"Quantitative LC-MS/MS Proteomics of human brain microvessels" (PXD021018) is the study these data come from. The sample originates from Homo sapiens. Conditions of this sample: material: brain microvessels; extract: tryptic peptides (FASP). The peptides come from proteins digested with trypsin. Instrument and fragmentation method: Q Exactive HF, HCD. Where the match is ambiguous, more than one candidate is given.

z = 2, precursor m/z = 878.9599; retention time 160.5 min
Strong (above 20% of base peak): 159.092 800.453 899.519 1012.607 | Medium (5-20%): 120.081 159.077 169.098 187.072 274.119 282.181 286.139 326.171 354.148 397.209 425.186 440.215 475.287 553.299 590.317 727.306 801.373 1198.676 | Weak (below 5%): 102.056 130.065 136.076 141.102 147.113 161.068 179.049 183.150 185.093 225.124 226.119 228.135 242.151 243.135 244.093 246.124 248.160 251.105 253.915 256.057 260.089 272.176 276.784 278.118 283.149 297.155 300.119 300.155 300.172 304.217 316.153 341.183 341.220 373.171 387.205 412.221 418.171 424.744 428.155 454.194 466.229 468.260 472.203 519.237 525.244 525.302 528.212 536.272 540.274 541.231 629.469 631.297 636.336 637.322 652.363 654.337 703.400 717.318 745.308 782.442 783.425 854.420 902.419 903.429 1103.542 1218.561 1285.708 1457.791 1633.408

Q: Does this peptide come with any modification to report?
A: No, there is none to report.

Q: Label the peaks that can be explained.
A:
- y1 +K, 147.113
- y2 +T, 248.160
- y4 +NL, 475.287
- y5 +D, 590.317
- y6 +L, 703.400
- y7 +P, 800.453
- y8 +V, 899.519
- y9 +I, 1012.607
- y10 +W, 1198.676
- y11 +S, 1285.708
- b2 +GE, 187.072
- b3 +L, 300.155
- b5 +GD, 472.203
- b7 +SW, 745.308
- y7-H2O, 782.442
- y7-NH3, 783.425
- b5-H2O, 454.194
- b6-H2O, 541.231
- b7-H2O, 727.306
- a2, 159.077
- a7, 717.318
- int. EL-H2O, 225.124
- int. NL, 228.135
- int. EL, 243.135
- int. SW-CO, 246.124
- int. GDS, 260.089
- int. WI-CO, 272.176
- int. SW, 274.119
- int. LGD, 286.139
- int. WI, 300.172
- int. PLD, 326.171
- int. LGDS, 373.171
- int. SWI, 387.205
- int. PLDN, 440.215
- int. PLDNL, 553.299
- imm E, 102.056
- imm W, 159.092

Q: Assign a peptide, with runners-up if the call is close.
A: GELGDSWIVPLDNLTK
Assignment confidence: 99%

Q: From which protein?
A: Podocalyxin (PODXL, O00592), residues 532 to 547.

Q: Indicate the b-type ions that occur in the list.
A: b2, b3, b5 and b7.